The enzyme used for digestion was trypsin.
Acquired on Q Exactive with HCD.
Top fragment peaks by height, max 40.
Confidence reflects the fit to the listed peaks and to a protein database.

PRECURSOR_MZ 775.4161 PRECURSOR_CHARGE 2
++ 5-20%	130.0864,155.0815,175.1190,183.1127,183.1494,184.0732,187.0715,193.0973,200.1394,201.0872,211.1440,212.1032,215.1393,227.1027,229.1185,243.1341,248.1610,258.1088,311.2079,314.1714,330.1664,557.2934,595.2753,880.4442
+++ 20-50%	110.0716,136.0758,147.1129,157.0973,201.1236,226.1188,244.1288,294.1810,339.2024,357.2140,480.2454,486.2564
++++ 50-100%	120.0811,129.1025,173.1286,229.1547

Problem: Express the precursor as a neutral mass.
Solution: Mass (neutral) 1548.818 Da, computed as (m/z − 1.00728) × 2.

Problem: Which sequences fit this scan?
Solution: [Carbamyl]-LSIEALATLDGEFK
Reliability: 90%

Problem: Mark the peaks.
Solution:
m/z 120.0811: imm(F)
m/z 129.1025: a1
m/z 130.0864: y1-NH3
m/z 147.1129: y1
m/z 157.0973: b1
m/z 173.1286: internal SI-CO
m/z 183.1127: internal SI-H2O
m/z 187.0715: internal GE
m/z 201.0872: internal EA
m/z 201.1236: internal SI
m/z 215.1393: internal TL
m/z 226.1188: b2-H2O
m/z 229.1185: internal LD
m/z 243.1341: internal IE
m/z 244.1288: b2
m/z 294.1810: y2
m/z 314.1714: internal IEA
m/z 330.1664: internal SIE
m/z 339.2024: b3-H2O
m/z 357.2140: b3
m/z 480.2454: y4
m/z 486.2564: b4
m/z 557.2934: b5
m/z 595.2753: y5
m/z 880.4442: y8

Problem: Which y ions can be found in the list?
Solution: y1, y2, y4, y5 and y8.

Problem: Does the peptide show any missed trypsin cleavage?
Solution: There are none.

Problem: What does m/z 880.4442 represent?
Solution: m/z 880.4442 is identified as y8, representing the last 8 residues (ATLDGEFK), charge 1+.

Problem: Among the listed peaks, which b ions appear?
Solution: b1, b2, b3, b4 and b5.